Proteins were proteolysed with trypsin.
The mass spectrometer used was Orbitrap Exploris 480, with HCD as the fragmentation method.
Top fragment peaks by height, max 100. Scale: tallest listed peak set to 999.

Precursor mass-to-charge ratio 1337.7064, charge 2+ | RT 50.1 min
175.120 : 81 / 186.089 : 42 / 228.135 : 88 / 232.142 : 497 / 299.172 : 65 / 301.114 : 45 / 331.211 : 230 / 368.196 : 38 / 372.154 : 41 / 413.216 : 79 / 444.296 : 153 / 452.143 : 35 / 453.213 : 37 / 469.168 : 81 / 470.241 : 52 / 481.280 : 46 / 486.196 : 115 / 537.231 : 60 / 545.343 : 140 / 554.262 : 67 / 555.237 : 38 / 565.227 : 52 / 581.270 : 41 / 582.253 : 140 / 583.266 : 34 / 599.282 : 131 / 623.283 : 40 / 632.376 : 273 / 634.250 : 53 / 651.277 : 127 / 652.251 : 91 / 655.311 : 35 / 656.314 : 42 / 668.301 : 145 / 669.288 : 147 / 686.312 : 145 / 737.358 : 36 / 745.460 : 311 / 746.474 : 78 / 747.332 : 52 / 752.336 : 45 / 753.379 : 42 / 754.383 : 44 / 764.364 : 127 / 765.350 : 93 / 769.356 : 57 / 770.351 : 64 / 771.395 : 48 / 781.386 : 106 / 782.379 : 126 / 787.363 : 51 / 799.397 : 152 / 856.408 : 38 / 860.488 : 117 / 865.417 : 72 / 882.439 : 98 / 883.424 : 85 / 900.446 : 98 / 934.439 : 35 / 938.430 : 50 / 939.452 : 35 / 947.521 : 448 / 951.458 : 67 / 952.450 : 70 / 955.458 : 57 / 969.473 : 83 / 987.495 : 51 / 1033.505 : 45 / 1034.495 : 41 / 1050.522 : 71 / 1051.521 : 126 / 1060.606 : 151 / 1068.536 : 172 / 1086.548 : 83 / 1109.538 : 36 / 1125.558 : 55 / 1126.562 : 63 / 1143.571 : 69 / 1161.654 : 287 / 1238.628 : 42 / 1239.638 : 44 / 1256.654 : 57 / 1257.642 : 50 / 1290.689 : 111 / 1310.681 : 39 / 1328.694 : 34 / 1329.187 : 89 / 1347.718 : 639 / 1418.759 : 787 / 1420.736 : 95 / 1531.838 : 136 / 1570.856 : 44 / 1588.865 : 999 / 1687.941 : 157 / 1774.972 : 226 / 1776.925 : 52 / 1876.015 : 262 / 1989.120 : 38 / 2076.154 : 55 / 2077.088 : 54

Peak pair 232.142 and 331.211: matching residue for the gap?
Delta = 99.069; match: valine (V) (residue mass 99.068).

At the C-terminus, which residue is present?
The residue is arginine (R).

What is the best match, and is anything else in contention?
INANGESITSVGIAGETISDLSTLVGR 0.99

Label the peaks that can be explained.
1588.865 y16
1418.759 y14
1347.718 y13
232.142 y2
947.521 y9
745.460 y7
1161.654 y11
632.376 y6
1876.015 y19
331.211 y3
1774.972 y18
1068.536 b11-H2O
1687.941 y17
444.296 y4
799.397 b8
1060.606 y10
669.288 b7-NH3
668.301 b7-H2O
686.312 b7
582.253 b6-NH3
545.343 y5
1531.838 y15
599.282 b6
782.379 b8-NH3
860.488 y8
1290.689 y12
781.386 b8-H2O
882.439 b9-H2O
900.446 b9
1329.187 p-NH3²⁺
228.135 b2
883.424 b9-NH3
969.473 b10-H2O
1086.548 b11
175.120 y1
413.216 b4
1143.571 b12
299.172 b3
1126.562 b12-H2O iso1
1256.654 b13
1125.558 b12-H2O
470.241 b5
301.114 int(NGE)
1239.638 b13-NH3
1570.856 y16-H2O
186.089 int(NA)
581.270 b6-H2O
372.154 int(ANGE)
453.213 b5-NH3
1328.694 p-H2O²⁺

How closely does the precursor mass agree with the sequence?
Against the calculated m/z of 1337.6983, the error is +6.0 ppm.

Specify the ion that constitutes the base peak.
m/z 1588.865, ion y16, the last 16 residues (GIAGETISDLSTLVGR), charge 1+.